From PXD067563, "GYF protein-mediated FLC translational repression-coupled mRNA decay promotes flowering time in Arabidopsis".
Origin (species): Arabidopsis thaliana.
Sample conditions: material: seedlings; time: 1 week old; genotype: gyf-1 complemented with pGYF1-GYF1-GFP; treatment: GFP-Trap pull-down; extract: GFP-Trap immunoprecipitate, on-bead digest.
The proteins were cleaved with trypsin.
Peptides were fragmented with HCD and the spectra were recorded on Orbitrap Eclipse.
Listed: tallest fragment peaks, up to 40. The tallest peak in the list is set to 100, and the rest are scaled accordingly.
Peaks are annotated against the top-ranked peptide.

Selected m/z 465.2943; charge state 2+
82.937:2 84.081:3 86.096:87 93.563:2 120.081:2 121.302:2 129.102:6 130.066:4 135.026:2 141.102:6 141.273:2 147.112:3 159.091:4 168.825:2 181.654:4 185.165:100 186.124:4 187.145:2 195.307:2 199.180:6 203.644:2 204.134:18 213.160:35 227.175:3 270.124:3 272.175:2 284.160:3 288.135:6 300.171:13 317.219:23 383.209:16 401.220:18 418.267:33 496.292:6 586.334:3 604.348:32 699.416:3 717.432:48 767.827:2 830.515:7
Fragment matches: 147.112 [y1] | 204.134 [y2] | 317.219 [y3] | 418.267 [y4] | 604.348 [y5] | 717.432 [y6] | 830.515 [y7] | 213.160 [b2] | 129.102 [y1-H2O] | 186.124 [y2-H2O] | 586.334 [y5-H2O] | 699.416 [y6-H2O] | 185.165 [a2] | 199.180 [internal II-CO] | 227.175 [internal II] | 270.124 [internal WT-H2O] | 272.175 [internal IW-CO] | 288.135 [internal WT] | 300.171 [internal IW] | 383.209 [internal IWT-H2O] | 401.220 [internal IWT] | 84.081 [Imm-K-NH3] | 86.096 [Imm-L/I] | 159.091 [Imm-W]
Possible identities: {"VIIWTIGK": "confident, 99%"}
Molecular formula: C46H76N10O10
Monoisotopic mass: 928.5746 Da
Precursor mass error: -0.6 ppm
Cleavages seen: 7 of 7
Protein: Protein transport protein SEC13 homolog A (SEC13A, Q9SRI1)
Residues whose order the peaks leave open: none